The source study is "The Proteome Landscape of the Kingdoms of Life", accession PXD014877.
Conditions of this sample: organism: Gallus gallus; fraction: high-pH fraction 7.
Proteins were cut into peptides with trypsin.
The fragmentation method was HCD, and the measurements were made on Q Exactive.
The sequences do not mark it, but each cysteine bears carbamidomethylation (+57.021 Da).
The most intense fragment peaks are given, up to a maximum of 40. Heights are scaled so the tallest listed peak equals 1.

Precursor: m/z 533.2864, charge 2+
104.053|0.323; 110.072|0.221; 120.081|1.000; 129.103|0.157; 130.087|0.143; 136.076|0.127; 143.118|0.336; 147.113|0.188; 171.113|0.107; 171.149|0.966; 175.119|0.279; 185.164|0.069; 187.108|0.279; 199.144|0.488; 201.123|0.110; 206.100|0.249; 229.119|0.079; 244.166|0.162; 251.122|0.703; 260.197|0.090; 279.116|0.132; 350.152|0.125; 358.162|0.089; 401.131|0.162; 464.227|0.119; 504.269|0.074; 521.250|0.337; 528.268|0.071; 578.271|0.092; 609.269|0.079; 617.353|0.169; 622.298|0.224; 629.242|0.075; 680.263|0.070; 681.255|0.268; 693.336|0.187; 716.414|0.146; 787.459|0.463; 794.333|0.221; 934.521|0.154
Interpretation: MFAVLDELK (0.99)
Cleavages seen: 7 of 8
Neutral mass: 1064.558 Da
Peptide ends: one end was not made by the enzyme
Order taken from the database: D6-E7
Fragment assignments:
147.113 y1
260.197 y2
504.269 y4
617.353 y5
716.414 y6
787.459 y7
934.521 y8
279.116 b2
350.152 b3
129.103 y1-H2O
130.087 y1-NH3
251.122 a2
358.162 int LDE
104.053 immonium M
120.081 immonium F